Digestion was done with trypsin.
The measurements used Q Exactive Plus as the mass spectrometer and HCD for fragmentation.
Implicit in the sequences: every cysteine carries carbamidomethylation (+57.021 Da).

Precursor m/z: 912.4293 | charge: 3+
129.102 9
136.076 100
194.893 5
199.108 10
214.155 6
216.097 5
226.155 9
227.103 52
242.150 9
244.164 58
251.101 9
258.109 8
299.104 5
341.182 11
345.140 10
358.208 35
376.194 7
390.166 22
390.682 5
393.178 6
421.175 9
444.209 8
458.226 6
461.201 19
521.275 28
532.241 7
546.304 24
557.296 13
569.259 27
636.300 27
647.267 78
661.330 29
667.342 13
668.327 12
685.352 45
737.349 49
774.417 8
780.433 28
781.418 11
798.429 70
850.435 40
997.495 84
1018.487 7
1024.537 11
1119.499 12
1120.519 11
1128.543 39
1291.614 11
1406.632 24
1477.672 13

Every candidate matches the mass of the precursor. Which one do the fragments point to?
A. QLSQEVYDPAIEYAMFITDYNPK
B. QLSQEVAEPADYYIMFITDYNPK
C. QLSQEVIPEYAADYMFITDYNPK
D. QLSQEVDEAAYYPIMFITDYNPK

C
Matched ions (b and y): 10 for A, 10 for B, 15 for C and 10 for D.

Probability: 90%
Marked peaks: y1-H2O at 129.102, imm Y at 136.076, int PE-CO at 199.108, a2 at 214.155, int SQ at 216.097, y2-H2O at 226.155, int PE at 227.103, b2 at 242.150, y2 at 244.164, int QE at 258.109, y3-NH3 at 341.182, int SQE at 345.140, y3 at 358.208, int PEY at 390.166, int YAAD at 421.175, int SQEV at 444.209, int LSQE at 458.226, int PEYA at 461.201, y4 at 521.275, int PEYAA at 532.241, b5-NH3 at 569.259, y5 at 636.300, int PEYAAD at 647.267, b6-H2O at 667.342, b6-NH3 at 668.327, b6 at 685.352, y6 at 737.349, b7-H2O at 780.433, b7-NH3 at 781.418, b7 at 798.429, y7 at 850.435, y8 at 997.495, b9 at 1024.537, y9 at 1128.543, y10 at 1291.614, y11 at 1406.632, y12 at 1477.672